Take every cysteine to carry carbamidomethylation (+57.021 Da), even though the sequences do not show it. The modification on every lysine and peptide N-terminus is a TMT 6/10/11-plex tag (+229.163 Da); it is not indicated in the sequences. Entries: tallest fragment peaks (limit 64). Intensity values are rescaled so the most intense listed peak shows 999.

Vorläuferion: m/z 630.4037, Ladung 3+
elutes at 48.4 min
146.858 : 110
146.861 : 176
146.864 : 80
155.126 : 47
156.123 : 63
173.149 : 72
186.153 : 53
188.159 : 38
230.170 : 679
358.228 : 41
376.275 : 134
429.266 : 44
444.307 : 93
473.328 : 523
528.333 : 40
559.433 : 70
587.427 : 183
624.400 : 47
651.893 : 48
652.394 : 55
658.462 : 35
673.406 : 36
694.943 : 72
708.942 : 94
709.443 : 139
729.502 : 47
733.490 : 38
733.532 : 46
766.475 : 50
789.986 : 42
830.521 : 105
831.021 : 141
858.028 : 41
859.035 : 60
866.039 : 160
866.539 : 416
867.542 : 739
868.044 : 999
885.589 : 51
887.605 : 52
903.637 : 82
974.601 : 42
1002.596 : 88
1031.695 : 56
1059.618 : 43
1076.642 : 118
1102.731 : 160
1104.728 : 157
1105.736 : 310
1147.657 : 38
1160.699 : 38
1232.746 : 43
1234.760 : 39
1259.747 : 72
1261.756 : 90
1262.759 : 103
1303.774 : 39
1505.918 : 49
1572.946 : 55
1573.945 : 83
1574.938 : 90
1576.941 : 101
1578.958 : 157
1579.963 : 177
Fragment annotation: 376.275 -> y1; 473.328 -> y2; 887.605 -> y4; 444.307 -> y4 2+; 1160.699 -> y7; 651.893 -> y9 2+; 587.427 -> b1; 658.462 -> b2; 729.502 -> b3; 1002.596 -> b6; 1059.618 -> b7; 708.942 -> b8 2+; 528.333 -> y6-H2O 2+; 559.433 -> a1; 974.601 -> a6; 624.400 -> parent-H2O 3+; 230.170 -> tag ion; 652.394 -> y9 2+ isotope; 709.443 -> b8 2+ isotope
ID: KAASGEGKPK (0.99)
Modified residues: only the fixed ones
Theoretical neutral mass: 1888.1917 Da
Precursor mass error: -1.3 ppm
Share of listed intensity explained: 30%
Bonds covered: 7 of 9
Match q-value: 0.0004
From protein: Histone H1.3 (H1-3, P16402)
Location: 111-120
Observed mass: 1888.189 Da
Residues the ladder does not order: S4-E6

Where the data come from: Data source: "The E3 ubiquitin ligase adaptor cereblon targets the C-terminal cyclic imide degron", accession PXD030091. Species in the dataset: Homo sapiens and Bos taurus. Peptides were generated by digestion with trypsin. The mass spectrometer used was Orbitrap Fusion Lumos, with HCD as the fragmentation method.